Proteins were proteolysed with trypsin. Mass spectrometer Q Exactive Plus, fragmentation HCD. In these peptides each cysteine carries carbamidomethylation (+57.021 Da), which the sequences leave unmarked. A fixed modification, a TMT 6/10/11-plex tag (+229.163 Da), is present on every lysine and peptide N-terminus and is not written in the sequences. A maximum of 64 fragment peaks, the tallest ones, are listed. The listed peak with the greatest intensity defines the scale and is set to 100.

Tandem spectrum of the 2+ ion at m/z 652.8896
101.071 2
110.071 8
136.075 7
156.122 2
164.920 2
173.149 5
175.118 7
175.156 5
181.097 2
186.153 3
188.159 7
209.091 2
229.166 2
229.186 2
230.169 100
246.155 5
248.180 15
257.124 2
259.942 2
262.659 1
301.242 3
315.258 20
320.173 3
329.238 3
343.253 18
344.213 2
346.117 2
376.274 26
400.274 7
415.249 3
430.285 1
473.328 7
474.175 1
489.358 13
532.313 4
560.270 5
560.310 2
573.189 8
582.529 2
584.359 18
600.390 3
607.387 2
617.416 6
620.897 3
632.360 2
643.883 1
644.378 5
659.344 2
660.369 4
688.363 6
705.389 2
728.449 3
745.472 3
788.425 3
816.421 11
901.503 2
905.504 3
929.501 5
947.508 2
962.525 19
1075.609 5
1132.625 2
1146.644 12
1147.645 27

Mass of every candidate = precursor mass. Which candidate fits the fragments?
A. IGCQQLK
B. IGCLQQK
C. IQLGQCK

A; IGCQQLK. Totals of matched b and y ions: 12 for A, 8 for B and 4 for C.

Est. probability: 99%
Labelled peaks: 376.274 -> y1 | 489.358 -> y2 | 617.416 -> y3 | 745.472 -> y4 | 905.504 -> y5 | 962.525 -> y6 | 343.253 -> b1 | 400.274 -> b2 | 560.310 -> b3 | 688.363 -> b4 | 816.421 -> b5 | 929.501 -> b6 | 600.390 -> y3-NH3 | 728.449 -> y4-NH3 | 315.258 -> a1 | 532.313 -> a3 | 660.369 -> a4 | 788.425 -> a5 | 901.503 -> a6 | 643.883 -> precursor-H2O^2+ | 644.378 -> precursor-NH3^2+ | 346.117 -> int. GCQ | 474.175 -> int. GCQQ | 101.071 -> Imm-Q | 230.169 -> intact tag